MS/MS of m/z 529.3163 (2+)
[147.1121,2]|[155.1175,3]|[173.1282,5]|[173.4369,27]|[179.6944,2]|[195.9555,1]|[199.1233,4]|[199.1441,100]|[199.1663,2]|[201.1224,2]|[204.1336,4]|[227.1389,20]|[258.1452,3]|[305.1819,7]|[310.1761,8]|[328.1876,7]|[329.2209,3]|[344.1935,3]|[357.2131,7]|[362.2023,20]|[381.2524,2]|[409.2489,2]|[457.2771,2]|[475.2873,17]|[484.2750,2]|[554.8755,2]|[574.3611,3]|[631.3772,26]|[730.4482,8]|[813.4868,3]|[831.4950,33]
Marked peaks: 147.11 y1 +K; 204.13 y2 +G; 305.18 y3 +T; 362.20 y4 +G; 475.29 y5 +I; 574.36 y6 +V; 631.38 y7 +G; 730.45 y8 +V; 831.50 y9 +T; 227.14 b2 +[+26.0157]-SI; 328.19 b3 +T; 484.28 b5 +VG; 344.19 y4-H2O; 457.28 y5-H2O; 357.21 y8-NH3 2+; 813.49 y9-H2O; 310.18 b3-H2O; 409.25 b4-H2O; 199.14 a2; 173.13 int. TV-CO; 201.12 int. TV; 258.15 int. TVG
Top hit: [+26.0157]-SITVGVIGTGK
Match confidence: 0.85
Alternative assignments: another sequence or form [0.15]
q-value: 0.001
Residues whose order the peaks leave open: S1-I2

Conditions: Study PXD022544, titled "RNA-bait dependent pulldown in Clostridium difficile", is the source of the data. The origin of the sample is Clostridioides difficile 630. Recorded for this sample: strain: 630; material: cell lysate; extract: RNA-bait pull-down eluate (streptavidin beads). Proteolysis: trypsin. Acquisition details: instrument Orbitrap Fusion, fragmentation HCD.